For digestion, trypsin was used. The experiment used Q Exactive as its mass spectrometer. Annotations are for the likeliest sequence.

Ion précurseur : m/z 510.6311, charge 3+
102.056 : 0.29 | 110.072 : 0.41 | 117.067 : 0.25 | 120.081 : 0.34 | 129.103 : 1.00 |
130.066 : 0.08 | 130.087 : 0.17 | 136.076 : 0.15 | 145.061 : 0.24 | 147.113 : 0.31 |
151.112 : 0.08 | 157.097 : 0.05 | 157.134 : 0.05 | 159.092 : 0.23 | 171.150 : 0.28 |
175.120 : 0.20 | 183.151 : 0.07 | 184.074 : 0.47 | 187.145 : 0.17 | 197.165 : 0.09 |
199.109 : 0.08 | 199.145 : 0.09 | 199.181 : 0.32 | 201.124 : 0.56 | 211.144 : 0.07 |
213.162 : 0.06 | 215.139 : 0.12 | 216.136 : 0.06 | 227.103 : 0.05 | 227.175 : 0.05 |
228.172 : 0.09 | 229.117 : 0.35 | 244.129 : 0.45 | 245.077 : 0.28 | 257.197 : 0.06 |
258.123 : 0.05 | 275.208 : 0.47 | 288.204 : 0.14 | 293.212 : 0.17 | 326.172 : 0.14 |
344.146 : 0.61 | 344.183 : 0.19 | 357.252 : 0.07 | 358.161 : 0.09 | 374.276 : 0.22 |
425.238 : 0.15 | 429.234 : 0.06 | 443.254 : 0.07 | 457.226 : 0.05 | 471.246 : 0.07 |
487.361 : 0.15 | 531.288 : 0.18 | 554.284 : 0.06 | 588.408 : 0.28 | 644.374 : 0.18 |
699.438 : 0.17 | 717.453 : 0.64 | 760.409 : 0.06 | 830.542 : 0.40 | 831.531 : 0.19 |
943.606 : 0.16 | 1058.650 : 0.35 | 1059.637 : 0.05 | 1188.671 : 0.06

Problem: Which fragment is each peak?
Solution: 147.113 (y1 +K) | 275.208 (y2 +K) | 374.276 (y3 +V) | 487.361 (y4 +L) | 588.408 (y5 +T) | 717.453 (y6 +E) | 830.542 (y7 +I) | 1058.650 (y9 +DL) | 145.061 (b2 +SG) | 244.129 (b3 +V) | 129.103 (y1-18) | 130.087 (y1-17) | 257.197 (y2-18) | 357.252 (y3-17) | 699.438 (y6-18) | 117.067 (a2) | 216.136 (a3) | 326.172 (int IET-18) | 344.146 (int VED) | 344.183 (int IET) | 358.161 (int EDL) | 443.254 (int ETLV) | 471.246 (int EDLI) | 102.056 (imm E)

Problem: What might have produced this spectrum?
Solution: SGVVEDLIETLVKK
Est. probability: 0.99

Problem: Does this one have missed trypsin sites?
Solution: Missed sites: 1, after K13.

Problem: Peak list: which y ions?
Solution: y1, y2, y3, y4, y5, y6, y7 and y9.

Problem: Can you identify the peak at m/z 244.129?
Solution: m/z 244.129 is assigned as b3, that is, the first 3 residues (SGV), charge 1+.